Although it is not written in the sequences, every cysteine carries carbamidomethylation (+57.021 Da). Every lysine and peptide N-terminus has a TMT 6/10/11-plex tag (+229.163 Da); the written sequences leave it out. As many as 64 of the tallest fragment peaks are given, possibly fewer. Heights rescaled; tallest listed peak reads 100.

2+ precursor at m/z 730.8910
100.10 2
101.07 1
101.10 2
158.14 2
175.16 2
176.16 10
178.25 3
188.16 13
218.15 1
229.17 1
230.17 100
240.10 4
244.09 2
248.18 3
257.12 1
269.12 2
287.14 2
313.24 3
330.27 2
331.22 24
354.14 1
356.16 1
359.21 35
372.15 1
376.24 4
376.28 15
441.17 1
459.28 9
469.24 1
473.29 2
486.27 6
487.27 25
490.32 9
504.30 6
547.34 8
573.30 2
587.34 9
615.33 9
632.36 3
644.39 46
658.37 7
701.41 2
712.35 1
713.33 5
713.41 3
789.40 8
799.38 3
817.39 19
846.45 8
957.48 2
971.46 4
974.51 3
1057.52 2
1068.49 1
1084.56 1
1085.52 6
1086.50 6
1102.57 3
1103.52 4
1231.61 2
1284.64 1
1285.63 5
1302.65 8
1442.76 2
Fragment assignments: y1 376.28, y2 490.32, y3 547.34, y4 644.39, y6 846.45, y7 974.51, y8 1102.57, b1 359.21, b2 487.27, b3 615.33, b5 817.39, b7 971.46, y2-NH3 473.29, y5-H2O 713.41, y7-NH3 957.48, y8-H2O 1084.56, b4-H2O 712.35, b4-NH3 713.33, b5-H2O 799.38, b8-NH3 1068.49, a1 331.22, a2 459.28, a3 587.34, a5 789.40, internal-QD 244.09, internal-QQ 257.12, internal-PGN 269.12, internal-SPGN 356.16, internal-QQD 372.15, imm Q 101.07, tag ion 230.17
Candidate: EQQDSPGNK
Confidence: 0.99
Molecular formula: C55[13C]8H103N15[15N]2O22
Precursor error: +0.1 ppm
Intensity explained: 76%
Bonds covered: 7 of 8
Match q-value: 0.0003
Organism: Homo sapiens
Observed mass: 1459.767 Da

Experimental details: The material is from Homo sapiens. The sample: material: secretome (cell culture supernatant). Digestion: trypsin. Instrument = Q Exactive.